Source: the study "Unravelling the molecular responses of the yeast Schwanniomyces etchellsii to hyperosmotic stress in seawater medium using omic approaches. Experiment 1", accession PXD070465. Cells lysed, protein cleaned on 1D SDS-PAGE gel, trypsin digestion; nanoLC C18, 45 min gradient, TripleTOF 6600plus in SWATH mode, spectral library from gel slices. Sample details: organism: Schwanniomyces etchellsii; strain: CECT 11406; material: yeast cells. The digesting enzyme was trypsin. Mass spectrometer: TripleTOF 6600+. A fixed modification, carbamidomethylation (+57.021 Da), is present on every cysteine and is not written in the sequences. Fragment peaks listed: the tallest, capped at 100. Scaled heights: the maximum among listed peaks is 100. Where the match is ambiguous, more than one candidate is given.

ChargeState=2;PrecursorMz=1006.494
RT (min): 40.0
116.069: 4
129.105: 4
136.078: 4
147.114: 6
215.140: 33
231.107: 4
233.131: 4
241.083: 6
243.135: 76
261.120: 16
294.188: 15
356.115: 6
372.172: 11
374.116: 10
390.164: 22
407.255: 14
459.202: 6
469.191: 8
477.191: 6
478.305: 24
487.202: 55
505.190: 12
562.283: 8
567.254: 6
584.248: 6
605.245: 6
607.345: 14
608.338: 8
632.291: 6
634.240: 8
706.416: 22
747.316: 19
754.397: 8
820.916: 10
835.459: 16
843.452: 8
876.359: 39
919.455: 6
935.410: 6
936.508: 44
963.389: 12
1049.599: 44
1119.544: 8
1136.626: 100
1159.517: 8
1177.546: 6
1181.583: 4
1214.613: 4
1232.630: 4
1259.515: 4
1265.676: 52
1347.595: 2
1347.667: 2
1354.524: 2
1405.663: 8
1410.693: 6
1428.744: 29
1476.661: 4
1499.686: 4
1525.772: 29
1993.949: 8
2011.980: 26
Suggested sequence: IEEDPYESLTEVEALFK
Est. probability: 0.99
Modified residues: none; Formula: C91H138N18O33; Backbone bonds with an ion: 13 of 16; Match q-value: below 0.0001; Stretches of unproven order: I1-E2, A14-F16
Peak annotations: y1 = 147.114 | y4 = 478.305 | y5 = 607.345 | y6 = 706.416 | y7 = 835.459 | y8 = 936.508 | y9 = 1049.599 | y10 = 1136.626 | y11 = 1265.676 | y12 = 1428.744 | y13 = 1525.772 | y14^2 = 820.916 | b2 = 243.135 | b3 = 372.172 | b4 = 487.202 | b5 = 584.248 | b6 = 747.316 | b7 = 876.359 | b8 = 963.389 | b10 = 1177.546 | b12 = 1405.663 | y12-H2O = 1410.693 | y13-H2O^2 = 754.397 | b4-H2O = 469.191 | b10-H2O = 1159.517 | a2 = 215.140 | parent = 2011.980 | int(PYE) = 390.164 | immonium Y = 136.078